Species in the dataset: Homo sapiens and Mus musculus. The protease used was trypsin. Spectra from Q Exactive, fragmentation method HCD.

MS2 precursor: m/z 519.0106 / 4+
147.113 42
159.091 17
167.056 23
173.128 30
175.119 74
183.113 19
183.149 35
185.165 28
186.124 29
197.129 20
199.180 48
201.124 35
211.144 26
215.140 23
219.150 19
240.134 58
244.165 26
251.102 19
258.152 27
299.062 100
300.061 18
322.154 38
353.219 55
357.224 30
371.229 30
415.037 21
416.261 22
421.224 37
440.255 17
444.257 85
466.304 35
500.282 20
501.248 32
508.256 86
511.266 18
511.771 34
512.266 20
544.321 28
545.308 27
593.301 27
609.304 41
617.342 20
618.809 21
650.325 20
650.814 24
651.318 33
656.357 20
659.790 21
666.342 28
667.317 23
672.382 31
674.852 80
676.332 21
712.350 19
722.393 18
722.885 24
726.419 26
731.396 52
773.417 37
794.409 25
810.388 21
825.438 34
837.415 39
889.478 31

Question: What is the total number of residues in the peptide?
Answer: It has 18 residues.

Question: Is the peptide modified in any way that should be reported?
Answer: Yes, it is modified: oxidation on M17.

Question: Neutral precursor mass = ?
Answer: The value is 2072.013 Da, the product of (m/z − 1.00728) and 4.

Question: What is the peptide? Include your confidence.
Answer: EKILSSDDYGKDLTSVM[Oxidation]R
ID confidence: almost certain

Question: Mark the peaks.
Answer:
175.119,y1
240.134,b2-H2O
322.154,y2
353.219,b3-H2O
357.224,y3-CH4SO
371.229,b3
421.224,y3
444.257,y4-CH4SO
466.304,b4-H2O
508.256,y4
511.771,y9²⁺
545.308,y5-CH4SO
593.301,y10²⁺
609.304,y5
618.809,b11²⁺
650.814,y11²⁺
651.318,y11²⁺ 13C
667.317,b12-H2O²⁺
722.393,y6
773.417,y7-CH4SO
837.415,y7

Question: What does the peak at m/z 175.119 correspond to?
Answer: The signal at m/z 175.119 corresponds to y1, namely the last residue (R), charge 1+.

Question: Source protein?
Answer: Spectrin beta chain, non-erythrocytic 1 (SPTBN1, Q01082, Homo sapiens), residues 658 to 675 (shared; other genes: 1).

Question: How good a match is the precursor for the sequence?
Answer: +1.8 ppm, based on a calculated m/z of 519.0097.